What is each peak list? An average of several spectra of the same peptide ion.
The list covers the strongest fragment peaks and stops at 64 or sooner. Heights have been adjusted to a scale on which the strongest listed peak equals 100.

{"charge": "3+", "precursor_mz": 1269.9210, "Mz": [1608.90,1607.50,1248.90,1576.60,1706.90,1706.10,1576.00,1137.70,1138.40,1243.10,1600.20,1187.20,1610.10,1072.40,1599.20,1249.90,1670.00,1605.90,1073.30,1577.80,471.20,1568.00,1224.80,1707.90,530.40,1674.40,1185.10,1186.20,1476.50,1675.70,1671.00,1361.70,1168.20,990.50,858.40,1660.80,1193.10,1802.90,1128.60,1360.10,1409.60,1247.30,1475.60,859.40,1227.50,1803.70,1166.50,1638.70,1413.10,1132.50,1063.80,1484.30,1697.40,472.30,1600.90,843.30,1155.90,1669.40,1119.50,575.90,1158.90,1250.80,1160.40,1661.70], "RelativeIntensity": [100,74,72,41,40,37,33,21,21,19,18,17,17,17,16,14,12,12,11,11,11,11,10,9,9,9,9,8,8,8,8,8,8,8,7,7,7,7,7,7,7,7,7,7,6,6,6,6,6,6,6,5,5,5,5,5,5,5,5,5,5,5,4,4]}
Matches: {"YSM(ox)PVPM(ox)M(ox)NIINGGEHADNNVDIQEFMIQPVGAK": "85%", "something unlisted": "15%"}
Modified residues: oxidation on M3, oxidation on M7 and oxidation on M8
Chemical formula: C163H255N43O54S4
Calculated monoisotopic mass: 3806.7412 Da
Bonds covered: 10 of 33
Residues whose order the peaks leave open: Y1-M3, P4-V5, P6-N12, G13-E15, H16-D18, N19-V21, I23-E25, M27-Q29, P30-K34
Labelled peaks:
1607.50: y29^2+
1706.10: y31^2+
1137.70: y31^3+
1072.40: y29^3+
1599.20: y29-NH3^2+ or y29-H2O^2+
471.20: y5
1224.80: b22^2+
1185.10: y22^2+
990.50: y9
1802.90: y16
1409.60: b25^2+
1475.60: y13
1063.80: y19^2+
843.30: y8
1669.40: b29^2+

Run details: Derived from Escherichia coli. Fragmentation = CID. Expect fragment mass errors of up to 0.5 m/z.